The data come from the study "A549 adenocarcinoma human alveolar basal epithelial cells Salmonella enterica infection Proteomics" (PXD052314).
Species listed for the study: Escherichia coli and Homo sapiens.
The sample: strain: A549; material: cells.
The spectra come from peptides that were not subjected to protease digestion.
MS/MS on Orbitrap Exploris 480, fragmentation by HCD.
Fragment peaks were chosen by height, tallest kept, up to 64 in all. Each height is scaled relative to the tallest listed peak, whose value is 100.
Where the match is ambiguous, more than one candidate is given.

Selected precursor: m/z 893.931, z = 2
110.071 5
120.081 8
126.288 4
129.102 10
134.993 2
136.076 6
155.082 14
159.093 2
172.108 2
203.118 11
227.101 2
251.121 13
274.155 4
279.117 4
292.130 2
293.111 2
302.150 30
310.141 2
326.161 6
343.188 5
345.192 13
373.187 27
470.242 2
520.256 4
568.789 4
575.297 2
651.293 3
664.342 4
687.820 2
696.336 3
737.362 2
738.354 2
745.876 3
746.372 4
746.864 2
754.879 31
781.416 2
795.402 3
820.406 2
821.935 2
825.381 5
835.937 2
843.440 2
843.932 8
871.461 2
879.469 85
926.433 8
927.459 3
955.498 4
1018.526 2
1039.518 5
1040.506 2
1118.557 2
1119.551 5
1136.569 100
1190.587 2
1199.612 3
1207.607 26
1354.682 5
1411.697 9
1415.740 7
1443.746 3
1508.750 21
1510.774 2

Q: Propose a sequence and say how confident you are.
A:
- FMPGFAPLTSRGSQQY, 0.99

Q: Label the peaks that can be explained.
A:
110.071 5 ?
120.081 8 immonium F
126.288 4 ?
129.102 10 ?
134.993 2 ?
136.076 6 immonium Y
155.082 14 int. PG
159.093 2 ?
172.108 2 ?
203.118 11 ?
227.101 2 ?
251.121 13 a2
274.155 4 ?
279.117 4 b2
292.130 2 y2-H2O
293.111 2 y2-NH3
302.150 30 int. PGF
310.141 2 y2
326.161 6 ?
343.188 5 ?
345.192 13 ?
373.187 27 int. PGFA
470.242 2 int. PGFAP
520.256 4 ?
568.789 4 y10²⁺
575.297 2 ?
651.293 3 b6
664.342 4 ?
687.820 2 ?
696.336 3 ?
737.362 2 ?
738.354 2 y6
745.876 3 y14-H2O²⁺
746.372 4 y14-NH3²⁺
746.864 2 ?
754.879 31 y14²⁺
781.416 2 ?
795.402 3 ?
820.406 2 y15²⁺
821.935 2 ?
825.381 5 y7
835.937 2 ?
843.440 2 ?
843.932 8 ?
871.461 2 ?
879.469 85 ?
926.433 8 y8
927.459 3 ?
955.498 4 ?
1018.526 2 ?
1039.518 5 y9
1040.506 2 ?
1118.557 2 y10-H2O
1119.551 5 y10-NH3
1136.569 100 y10
1190.587 2 y11-NH3
1199.612 3 ?
1207.607 26 y11
1354.682 5 y12
1411.697 9 y13
1415.740 7 ?
1443.746 3 ?
1508.750 21 y14
1510.774 2 ?

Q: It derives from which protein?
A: Tubulin beta-4A chain (TUBB4A, P04350, Homo sapiens), residues 266 to 281 (other genes whose proteins hold it: 7).

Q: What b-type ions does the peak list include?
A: b2 and b6.

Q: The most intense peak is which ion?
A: You are looking at y10 at m/z 1136.569, which corresponds to the last 10 residues (PLTSRGSQQY), charge 1+.

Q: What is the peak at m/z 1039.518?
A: m/z 1039.518 is y9: the last 9 residues (LTSRGSQQY), charge 1+.